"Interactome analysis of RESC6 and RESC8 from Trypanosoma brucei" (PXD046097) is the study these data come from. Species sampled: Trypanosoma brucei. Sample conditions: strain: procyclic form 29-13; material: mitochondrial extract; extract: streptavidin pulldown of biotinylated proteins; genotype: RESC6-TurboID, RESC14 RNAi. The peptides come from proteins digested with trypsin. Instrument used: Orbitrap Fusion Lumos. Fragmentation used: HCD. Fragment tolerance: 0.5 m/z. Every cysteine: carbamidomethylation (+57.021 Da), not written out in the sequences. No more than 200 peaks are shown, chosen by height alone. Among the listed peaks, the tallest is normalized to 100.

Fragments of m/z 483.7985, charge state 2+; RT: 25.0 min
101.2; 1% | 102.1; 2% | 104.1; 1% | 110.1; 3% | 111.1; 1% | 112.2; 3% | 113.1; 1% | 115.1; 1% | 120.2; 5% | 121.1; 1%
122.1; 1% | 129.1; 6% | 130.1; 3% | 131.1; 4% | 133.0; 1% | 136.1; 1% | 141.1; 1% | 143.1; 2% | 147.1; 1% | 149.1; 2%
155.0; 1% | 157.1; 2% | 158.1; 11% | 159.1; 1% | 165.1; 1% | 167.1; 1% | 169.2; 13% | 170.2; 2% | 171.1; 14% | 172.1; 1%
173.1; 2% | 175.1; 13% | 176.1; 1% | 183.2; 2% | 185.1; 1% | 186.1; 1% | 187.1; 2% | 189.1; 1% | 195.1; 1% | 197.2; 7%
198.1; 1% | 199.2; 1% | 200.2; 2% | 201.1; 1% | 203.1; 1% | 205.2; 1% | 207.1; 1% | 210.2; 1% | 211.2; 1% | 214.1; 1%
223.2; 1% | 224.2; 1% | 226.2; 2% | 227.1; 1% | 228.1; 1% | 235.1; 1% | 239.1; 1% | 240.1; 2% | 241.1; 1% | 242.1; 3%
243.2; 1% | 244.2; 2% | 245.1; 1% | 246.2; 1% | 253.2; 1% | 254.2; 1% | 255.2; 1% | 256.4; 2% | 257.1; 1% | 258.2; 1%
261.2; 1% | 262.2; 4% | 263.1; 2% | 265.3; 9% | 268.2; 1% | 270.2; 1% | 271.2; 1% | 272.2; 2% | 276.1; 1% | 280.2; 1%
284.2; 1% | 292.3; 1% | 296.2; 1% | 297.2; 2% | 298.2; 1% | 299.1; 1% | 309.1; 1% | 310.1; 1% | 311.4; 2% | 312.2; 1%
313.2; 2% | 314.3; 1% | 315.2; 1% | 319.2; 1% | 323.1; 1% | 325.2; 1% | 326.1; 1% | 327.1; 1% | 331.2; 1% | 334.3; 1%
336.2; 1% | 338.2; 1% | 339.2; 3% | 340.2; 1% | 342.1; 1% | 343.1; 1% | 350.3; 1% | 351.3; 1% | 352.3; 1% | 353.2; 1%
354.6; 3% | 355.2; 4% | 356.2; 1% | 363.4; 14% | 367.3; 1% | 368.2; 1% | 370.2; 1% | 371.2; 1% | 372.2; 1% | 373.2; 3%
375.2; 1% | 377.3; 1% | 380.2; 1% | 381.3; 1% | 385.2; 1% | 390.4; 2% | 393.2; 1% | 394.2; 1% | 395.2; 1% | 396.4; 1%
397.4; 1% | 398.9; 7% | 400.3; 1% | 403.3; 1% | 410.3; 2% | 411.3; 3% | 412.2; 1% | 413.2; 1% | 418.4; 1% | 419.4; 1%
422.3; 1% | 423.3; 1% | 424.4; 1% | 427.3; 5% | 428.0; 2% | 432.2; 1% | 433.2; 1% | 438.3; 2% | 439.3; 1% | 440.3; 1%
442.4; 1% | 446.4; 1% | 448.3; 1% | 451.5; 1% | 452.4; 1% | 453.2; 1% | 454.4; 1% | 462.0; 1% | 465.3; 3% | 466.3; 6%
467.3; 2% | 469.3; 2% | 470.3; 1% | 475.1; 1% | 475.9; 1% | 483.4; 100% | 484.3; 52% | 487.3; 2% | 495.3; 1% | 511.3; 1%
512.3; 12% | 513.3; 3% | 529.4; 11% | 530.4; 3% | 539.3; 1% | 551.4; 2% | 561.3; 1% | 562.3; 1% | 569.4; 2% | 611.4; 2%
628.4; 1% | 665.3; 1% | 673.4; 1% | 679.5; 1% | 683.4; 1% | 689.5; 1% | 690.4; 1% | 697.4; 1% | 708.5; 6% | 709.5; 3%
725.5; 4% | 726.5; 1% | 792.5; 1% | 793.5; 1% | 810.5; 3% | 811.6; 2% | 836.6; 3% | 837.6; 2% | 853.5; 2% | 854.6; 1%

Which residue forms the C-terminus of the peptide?
R, arginine.

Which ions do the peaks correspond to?
mz,ion
143.1,a2
157.1,y1-H2O
171.1,b2
175.1,y1
242.1,b3
265.3,y4++
331.2,y2
339.2,b4
363.4,y6++
398.9,y7++
427.3,y8++
432.2,y3
438.3,b5
529.4,y4
530.4,y4 M+1
628.4,y5
725.5,y6
726.5,y6 M+1
792.5,b8
853.5,y8
854.6,y8 M+1

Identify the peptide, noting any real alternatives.
- LGAPVPTRR (confidence 0.99)

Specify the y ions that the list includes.
y1, y2, y3, y4, y5, y6, y7 and y8.